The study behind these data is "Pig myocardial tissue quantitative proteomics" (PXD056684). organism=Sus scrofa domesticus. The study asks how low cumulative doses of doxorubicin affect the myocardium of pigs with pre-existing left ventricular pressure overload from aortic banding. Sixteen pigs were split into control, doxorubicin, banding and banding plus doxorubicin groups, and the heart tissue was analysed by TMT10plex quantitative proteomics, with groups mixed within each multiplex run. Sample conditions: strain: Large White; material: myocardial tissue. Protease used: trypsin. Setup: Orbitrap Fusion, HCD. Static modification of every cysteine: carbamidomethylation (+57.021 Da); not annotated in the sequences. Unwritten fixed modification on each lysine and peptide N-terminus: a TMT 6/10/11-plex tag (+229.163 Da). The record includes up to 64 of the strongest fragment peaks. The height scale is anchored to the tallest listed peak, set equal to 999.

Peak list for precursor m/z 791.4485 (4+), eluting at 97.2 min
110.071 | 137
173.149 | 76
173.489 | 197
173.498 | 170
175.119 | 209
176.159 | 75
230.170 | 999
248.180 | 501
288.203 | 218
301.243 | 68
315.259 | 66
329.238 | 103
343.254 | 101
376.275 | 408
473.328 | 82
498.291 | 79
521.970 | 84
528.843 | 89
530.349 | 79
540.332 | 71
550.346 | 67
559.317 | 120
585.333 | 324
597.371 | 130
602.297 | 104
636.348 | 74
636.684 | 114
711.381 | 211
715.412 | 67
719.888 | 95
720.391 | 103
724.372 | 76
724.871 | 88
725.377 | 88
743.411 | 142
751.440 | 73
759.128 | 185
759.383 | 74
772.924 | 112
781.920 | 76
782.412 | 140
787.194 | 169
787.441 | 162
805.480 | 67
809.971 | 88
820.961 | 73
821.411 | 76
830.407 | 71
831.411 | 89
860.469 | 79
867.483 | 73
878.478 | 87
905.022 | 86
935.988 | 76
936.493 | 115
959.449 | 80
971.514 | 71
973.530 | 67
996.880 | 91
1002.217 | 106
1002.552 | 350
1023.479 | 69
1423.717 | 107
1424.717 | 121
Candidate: VKLEQHVDDLEGSLEQEKK plus a sodium ion in place of a proton (+21.982 Da), site not determined (low)
Neutral mass: 3161.765 Da
Matched peaks: H immonium (110.071), tag ion (230.170), a1 (301.243), b1 (329.238), y1 (376.275), b5 2+ (528.843), b6 2+ (597.371), b8 2+ (715.412), b9 2+ (772.924), parent-NH3 4+ (787.194), parent-NH3 4+ 13C (787.441), y10 2+ (809.971), y11 2+ (867.483), y12 2+ (935.988), y12 2+ 13C (936.493)